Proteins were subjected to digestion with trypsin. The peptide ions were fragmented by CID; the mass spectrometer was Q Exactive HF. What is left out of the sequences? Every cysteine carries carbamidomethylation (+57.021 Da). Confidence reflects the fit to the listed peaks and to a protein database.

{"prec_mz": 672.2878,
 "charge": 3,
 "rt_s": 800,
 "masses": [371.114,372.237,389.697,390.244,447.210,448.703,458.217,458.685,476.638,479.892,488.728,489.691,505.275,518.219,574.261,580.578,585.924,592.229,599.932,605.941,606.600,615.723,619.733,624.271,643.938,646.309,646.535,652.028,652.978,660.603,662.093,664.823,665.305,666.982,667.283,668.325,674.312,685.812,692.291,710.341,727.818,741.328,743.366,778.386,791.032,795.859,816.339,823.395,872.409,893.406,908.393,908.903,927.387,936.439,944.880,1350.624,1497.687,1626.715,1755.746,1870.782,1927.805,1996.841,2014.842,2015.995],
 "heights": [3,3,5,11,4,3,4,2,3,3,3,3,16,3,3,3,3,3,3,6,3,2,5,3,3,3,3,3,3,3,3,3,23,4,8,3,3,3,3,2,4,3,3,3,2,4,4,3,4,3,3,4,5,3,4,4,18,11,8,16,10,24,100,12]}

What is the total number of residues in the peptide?
Number of residues: 17.

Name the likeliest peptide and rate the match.
1. SGDEEFRGEDDLCDSRK	very strong, 99%

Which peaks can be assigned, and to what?
b(4)-H2O = 371.11, y(3)-H2O = 372.24, y(6)++ = 389.70, y(3) = 390.24, y(7)++ = 447.21, y(4) = 505.28, y(14)+++ = 585.92, y(5) = 665.31, y(11)-NH3++ = 667.28, y(6) = 778.39, y(7) = 893.41, y(15)-NH3++ = 927.39, y(11) = 1350.62, y(12) = 1497.69, y(13) = 1626.72, y(14) = 1755.75, y(15) = 1870.78, y(16) = 1927.81, parent = 2014.84